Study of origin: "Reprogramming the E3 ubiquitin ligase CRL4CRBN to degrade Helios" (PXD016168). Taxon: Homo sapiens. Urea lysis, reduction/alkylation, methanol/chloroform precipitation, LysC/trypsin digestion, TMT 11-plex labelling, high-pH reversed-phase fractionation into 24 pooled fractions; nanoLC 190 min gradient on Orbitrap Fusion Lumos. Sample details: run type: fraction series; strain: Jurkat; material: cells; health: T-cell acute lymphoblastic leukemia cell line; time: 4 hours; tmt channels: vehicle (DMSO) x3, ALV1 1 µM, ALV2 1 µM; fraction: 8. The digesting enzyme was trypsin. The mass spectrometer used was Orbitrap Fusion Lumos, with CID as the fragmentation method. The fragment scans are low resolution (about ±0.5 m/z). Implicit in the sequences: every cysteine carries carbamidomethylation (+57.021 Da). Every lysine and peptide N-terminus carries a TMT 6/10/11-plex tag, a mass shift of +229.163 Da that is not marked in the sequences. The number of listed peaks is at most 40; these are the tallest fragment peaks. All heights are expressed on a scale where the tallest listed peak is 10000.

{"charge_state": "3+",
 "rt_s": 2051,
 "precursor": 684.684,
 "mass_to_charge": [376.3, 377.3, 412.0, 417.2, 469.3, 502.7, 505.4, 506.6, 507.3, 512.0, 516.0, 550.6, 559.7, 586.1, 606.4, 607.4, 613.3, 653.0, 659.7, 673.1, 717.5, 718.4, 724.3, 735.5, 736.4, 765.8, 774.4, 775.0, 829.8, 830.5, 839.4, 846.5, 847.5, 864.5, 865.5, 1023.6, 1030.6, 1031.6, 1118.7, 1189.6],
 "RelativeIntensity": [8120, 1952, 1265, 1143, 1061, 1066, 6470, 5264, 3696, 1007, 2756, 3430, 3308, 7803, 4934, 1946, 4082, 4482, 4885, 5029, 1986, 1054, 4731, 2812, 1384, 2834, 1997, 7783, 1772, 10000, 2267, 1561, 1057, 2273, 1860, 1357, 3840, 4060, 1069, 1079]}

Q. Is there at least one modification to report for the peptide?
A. The answer is no.

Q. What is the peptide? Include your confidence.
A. PAASGACSVSAEETEK
Reliability: 99%

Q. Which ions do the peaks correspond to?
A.
376.3 → y1+ +K
505.4 → y2+ +E
606.4 → y3+ +T
735.5 → y4+ +E
864.5 → y5+ +E
512.0 → y7++ +SA
469.3 → b3+ +PAA
613.3 → b5+ +SG
1030.6 → b9+
516.0 → b9++
559.7 → b10++ +S
659.7 → b12++ +AE
724.3 → b13++ +E
774.4 → b14++ +T
717.5 → y4-H2O+
846.5 → y5-H2O+
550.6 → b10-H2O++
586.1 → b11-H2O++
829.8 → b15-H2O++
377.3 → y1+ M+1
607.4 → y3+ M+1
736.4 → y4+ M+1